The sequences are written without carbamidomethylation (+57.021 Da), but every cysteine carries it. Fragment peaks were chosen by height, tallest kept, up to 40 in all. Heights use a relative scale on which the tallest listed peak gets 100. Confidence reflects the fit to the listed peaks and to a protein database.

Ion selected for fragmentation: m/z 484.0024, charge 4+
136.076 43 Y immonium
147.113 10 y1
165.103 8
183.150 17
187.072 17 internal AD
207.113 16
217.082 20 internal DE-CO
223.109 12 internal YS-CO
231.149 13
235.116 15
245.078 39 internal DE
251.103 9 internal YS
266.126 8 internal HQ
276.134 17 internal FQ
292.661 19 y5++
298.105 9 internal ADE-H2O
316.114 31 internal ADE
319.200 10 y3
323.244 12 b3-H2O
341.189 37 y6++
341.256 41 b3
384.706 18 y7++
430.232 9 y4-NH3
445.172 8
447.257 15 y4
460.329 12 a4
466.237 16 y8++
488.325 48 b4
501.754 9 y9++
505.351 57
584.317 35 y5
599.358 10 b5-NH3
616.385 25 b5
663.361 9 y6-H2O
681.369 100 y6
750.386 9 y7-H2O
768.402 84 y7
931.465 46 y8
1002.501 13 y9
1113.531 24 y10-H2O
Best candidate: KIVFQADEAYSPHQTAK 99%
Calculated monoisotopic mass: 1931.9741 Da | Precursor error: +3.3 ppm | Bonds covered: 11 of 16 | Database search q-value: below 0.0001 | Taxon: Sordaria macrospora

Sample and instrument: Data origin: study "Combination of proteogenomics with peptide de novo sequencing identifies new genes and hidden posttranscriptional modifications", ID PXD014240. Taxon: Sordaria macrospora. The sample: strain: R19027 (wild type); genotype: wild type; genome: PRJNA391581; material: mycelium; time: 7 days; medium: BMM liquid medium; method: trypsin digestion, pH 8. Enzyme used for proteolysis: trypsin.